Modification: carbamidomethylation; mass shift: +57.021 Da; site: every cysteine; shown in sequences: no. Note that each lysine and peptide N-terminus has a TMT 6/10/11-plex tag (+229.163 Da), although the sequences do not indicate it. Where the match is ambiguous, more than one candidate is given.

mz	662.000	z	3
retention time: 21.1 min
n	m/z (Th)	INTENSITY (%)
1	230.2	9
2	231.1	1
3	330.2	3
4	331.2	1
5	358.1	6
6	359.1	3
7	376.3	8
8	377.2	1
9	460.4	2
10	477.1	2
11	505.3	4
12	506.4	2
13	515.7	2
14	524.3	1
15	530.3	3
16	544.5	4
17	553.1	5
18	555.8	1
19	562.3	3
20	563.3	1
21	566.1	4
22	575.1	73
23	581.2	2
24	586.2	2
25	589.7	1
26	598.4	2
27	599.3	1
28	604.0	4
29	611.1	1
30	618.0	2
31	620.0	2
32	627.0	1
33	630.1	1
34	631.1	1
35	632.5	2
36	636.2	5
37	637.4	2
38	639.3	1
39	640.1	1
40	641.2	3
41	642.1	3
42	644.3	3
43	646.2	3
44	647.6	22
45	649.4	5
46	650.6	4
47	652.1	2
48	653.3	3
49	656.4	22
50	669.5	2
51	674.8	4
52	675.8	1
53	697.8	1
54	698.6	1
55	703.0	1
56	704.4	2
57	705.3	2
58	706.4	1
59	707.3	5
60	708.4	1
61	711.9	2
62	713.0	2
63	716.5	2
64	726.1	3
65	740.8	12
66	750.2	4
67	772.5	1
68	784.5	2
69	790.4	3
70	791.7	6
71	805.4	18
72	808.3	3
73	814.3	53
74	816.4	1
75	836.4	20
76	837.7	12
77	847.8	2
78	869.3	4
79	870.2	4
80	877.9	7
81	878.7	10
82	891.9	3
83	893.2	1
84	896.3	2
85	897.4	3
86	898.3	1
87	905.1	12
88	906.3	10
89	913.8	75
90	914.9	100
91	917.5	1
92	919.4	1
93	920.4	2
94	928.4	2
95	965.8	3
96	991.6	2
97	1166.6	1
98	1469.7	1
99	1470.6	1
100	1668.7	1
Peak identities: nothing assigned
Best match: none found
Precursor neutral mass: 1982.978 Da

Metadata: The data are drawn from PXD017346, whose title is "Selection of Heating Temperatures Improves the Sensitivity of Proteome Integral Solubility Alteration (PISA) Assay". In terms of species, the sample is from Homo sapiens. Sample details: material: cell line lysate. Proteolysis was carried out with trypsin. Fragmentation was carried out by CID, with Orbitrap Fusion as the instrument. Fragment masses are of low resolution, good to about 0.5 m/z.